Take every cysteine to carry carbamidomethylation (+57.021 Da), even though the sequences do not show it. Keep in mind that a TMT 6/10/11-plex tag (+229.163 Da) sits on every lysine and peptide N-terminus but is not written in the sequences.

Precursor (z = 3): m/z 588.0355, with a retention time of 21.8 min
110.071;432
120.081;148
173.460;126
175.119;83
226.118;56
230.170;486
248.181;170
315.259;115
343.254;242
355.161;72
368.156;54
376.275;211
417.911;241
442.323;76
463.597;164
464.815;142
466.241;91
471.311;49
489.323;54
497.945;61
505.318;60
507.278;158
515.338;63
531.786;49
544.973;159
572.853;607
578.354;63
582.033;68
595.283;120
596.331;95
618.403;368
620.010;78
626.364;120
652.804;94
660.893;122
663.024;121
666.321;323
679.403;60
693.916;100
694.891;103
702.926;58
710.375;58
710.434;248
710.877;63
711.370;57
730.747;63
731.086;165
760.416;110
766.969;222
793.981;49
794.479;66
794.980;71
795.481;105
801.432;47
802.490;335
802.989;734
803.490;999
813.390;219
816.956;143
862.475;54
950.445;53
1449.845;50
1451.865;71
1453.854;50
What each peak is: 230.170 tag ion, 315.259 a1+, 343.254 b1+, 376.275 y1+, 442.323 b2+, 505.318 y2+, 515.338 b5++, 572.853 b6++, 582.033 precursor-H2O+++, 618.403 y3+, 660.893 y7++, 693.916 b8++, 710.434 y8++, 862.475 y5+
Candidate: IVTKEDLEK
Posterior probability: 0.99
PTMs: only the fixed ones
Elemental formula: C71[13C]12H143N14[15N]3O23
Theoretical neutral mass: 1761.0856 Da
Error: -0.5 ppm
Share of listed intensity explained: 28%
Backbone bonds with an ion: 7 of 8
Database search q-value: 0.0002
Protein's organism: Homo sapiens

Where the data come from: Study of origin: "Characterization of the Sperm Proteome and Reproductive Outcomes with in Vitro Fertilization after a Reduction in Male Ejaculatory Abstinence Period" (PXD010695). organism=Homo sapiens. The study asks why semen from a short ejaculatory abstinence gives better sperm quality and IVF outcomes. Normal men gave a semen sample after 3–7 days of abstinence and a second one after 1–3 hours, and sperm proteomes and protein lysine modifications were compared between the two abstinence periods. Conditions of this sample: material: sperm from semen; clinical group: normal. The sample was digested using trypsin. Tandem mass spectra were obtained on Orbitrap Fusion by means of HCD fragmentation.